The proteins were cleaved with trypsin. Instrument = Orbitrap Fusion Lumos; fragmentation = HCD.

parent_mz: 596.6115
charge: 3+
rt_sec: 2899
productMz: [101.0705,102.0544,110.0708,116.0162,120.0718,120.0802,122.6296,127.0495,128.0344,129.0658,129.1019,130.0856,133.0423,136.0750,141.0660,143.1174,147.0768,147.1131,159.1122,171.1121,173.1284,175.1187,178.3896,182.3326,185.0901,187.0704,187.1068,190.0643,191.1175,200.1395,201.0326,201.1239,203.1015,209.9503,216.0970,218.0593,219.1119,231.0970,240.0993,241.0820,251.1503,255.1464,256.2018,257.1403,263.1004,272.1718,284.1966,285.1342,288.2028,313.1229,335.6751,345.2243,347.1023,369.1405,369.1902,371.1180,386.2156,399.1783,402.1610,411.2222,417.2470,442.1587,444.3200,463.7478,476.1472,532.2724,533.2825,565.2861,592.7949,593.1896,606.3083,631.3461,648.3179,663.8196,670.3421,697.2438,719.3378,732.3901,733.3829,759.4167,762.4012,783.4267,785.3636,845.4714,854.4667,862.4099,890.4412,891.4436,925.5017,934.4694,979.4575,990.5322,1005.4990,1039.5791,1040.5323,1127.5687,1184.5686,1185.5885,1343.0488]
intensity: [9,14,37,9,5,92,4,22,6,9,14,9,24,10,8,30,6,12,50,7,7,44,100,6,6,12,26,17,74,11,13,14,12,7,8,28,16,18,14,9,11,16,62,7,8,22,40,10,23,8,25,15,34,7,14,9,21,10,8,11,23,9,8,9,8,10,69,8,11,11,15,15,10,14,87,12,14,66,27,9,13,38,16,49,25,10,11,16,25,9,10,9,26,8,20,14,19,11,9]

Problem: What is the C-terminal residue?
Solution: That is arginine (R).

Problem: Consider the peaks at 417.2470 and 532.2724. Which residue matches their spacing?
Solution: Observed 115.0254, residue mass 115.0269, matched to aspartate (D).

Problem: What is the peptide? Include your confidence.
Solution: AFDQDGDGHITVDELR
Match probability: 0.99

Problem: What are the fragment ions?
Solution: 101.07 imm. Q, 102.05 imm. E, 110.07 imm. H, 120.08 imm. F, 175.12 y1, 191.12 a2, 219.11 b2, 288.20 y2, 417.25 y3, 532.27 y4, 606.31 y11(2+), 631.35 y5, 663.82 y12(2+), 719.34 y13-17(2+), 732.39 y6, 785.36 y14(2+), 845.47 y7

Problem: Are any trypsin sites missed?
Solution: None were missed.

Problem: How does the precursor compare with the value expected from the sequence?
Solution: The computed m/z is 596.6113; the error is therefore +0.3 ppm.